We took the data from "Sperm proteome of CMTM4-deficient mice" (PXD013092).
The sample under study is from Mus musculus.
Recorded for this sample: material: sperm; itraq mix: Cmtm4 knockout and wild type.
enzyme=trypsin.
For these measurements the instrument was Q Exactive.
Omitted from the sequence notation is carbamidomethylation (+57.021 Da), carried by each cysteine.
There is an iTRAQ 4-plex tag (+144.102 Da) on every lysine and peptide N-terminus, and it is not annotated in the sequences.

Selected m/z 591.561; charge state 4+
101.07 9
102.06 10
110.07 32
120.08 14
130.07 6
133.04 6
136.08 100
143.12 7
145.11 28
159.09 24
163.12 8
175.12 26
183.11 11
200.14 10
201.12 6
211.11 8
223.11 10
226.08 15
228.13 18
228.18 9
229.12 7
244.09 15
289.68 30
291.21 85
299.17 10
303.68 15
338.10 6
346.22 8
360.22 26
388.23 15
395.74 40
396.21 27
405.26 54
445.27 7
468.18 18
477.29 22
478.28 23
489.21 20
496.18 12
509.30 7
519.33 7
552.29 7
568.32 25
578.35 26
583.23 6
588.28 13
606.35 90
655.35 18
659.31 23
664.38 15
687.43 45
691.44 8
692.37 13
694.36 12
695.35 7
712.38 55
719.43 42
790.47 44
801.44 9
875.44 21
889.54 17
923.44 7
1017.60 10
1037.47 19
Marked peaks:
  101.07 immonium Q
  102.06 immonium E
  110.07 immonium H
  136.08 immonium Y
  145.11 whole tag
  200.14 internal VQ-CO
  201.12 internal VE-CO
  211.11 internal VE-H2O
  226.08 internal EN-H2O
  228.13 internal VQ
  229.12 internal VE
  244.09 internal EN
  291.21 y1
  299.17 internal AVQ
  303.68 b5++
  360.22 b6++
  388.23 y2-NH3
  395.74 b7++
  396.21 b3
  405.26 y2
  445.27 b8++
  509.30 b9++
  568.32 y3
  578.35 a5
  606.35 b5
  655.35 y4
  691.44 a6
  694.36 y5-H2O
  695.35 y5-NH3
  712.38 y5
  719.43 b6
  790.47 b7
  875.44 y6
  889.54 b8
  1017.60 b9
Suggested sequence: HGGPIIAVQVENEYGSYNK
Confidence in the match: confident, 99%
Not ruled out: -
Modified residues: only the fixed ones; Theoretical neutral mass: 2362.2161 Da; Backbone bonds with an ion: 12 of 18; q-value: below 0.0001; Source protein: Beta-galactosidase-1-like protein 2 (Glb1l2, Q3UPY5); Protein's organism: Mus musculus; Stretches of unproven order: H1-G3, P4-I5, V10-E13